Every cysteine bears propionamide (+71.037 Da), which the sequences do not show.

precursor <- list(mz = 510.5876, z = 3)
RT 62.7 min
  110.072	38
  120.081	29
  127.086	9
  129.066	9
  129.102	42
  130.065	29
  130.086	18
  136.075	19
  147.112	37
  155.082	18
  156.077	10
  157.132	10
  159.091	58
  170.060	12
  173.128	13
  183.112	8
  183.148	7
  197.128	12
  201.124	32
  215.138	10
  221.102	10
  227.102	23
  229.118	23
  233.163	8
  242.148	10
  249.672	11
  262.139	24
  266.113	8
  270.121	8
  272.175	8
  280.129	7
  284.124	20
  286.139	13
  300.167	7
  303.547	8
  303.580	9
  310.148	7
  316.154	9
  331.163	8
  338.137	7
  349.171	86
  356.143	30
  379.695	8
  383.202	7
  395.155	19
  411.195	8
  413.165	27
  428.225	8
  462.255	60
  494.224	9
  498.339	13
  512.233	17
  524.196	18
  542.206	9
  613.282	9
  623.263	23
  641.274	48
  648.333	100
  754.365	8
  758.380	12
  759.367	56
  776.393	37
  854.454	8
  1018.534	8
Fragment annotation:
127.086: internal-GP-CO
129.102: y1-H2O+
130.086: y1-NH3+
147.112: y1+
155.082: internal-GP
159.091: immonium W
201.124: a2+
227.102: internal-PE
229.118: b2+
242.148: internal-IQ
262.139: y2+
266.113: internal-EGP-H2O
272.175: internal-WL-CO
284.124: internal-EGP
286.139: b3+
300.167: internal-WL
316.154: y5-NH3++
331.163: y3-H2O+
349.171: y3+
356.143: internal-PEE
379.695: y6-H2O++
413.165: internal-EGPE
428.225: internal-IQW
462.255: y4+
494.224: b5-H2O+
512.233: b5+
613.282: a6+
623.263: b6-H2O+
641.274: b6+
648.333: y5+
754.365: b7+
758.380: y6-H2O+
759.367: y6-NH3+
776.393: y6+
Best hit: VEGPEEIQWLSDK (near certain)
Modifications: none
Chemical formula: C68H104N16O24
Monoisotopic mass: 1528.7409 Da
Precursor mass error: +0.0 ppm
Bonds covered: 10 of 12
Measured neutral mass: 1528.741 Da

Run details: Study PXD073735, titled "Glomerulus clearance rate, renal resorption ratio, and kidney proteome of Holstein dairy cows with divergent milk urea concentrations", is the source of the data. The biological source of the sample is Bos taurus. Proteolysis: trypsin. Instrument: Q Exactive HF.